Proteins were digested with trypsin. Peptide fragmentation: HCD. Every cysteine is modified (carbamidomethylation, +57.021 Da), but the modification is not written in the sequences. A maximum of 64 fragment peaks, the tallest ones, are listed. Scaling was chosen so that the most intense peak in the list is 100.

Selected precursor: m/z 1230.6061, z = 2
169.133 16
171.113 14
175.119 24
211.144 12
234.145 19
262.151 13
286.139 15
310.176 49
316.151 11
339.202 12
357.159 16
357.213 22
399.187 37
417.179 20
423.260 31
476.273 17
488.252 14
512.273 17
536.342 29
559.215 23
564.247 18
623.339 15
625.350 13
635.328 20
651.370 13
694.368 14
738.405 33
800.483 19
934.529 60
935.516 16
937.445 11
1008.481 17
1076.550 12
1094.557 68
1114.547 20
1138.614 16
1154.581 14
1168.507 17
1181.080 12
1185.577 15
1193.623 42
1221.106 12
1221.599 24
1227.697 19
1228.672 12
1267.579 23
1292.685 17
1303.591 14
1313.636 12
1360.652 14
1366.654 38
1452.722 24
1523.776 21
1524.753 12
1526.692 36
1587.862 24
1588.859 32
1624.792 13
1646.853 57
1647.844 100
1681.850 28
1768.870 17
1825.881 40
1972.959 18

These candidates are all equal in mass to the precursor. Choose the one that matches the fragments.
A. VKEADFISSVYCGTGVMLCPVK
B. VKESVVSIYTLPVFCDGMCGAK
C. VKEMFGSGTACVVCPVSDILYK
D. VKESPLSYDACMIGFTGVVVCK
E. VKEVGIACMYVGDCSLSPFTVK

C; VKEMFGSGTACVVCPVSDILYK. Number of matched b and y ions: 4 for A, 2 for B, 26 for C, 2 for D and 2 for E.

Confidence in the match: 99%
Fragment ions: b2-NH3 = 211.144 | y2 = 310.176 | internal-SDI = 316.151 | b3-H2O = 339.202 | internal-VCP = 357.159 | b3 = 357.213 | internal-PVSD = 399.187 | y3 = 423.260 | b4 = 488.252 | internal-PVSDI = 512.273 | y4 = 536.342 | b5 = 635.328 | y5 = 651.370 | y6 = 738.405 | y8 = 934.529 | b9 = 937.445 | b10 = 1008.481 | y9-H2O = 1076.550 | y9 = 1094.557 | b11 = 1168.507 | y21++ = 1181.080 | y10 = 1193.623 | parent-H2O++ = 1221.599 | b12 = 1267.579 | y11 = 1292.685 | b13 = 1366.654 | y12 = 1452.722 | y13 = 1523.776 | b14 = 1526.692 | y14 = 1624.792 | y15 = 1681.850 | y16 = 1768.870 | y17 = 1825.881 | y18 = 1972.959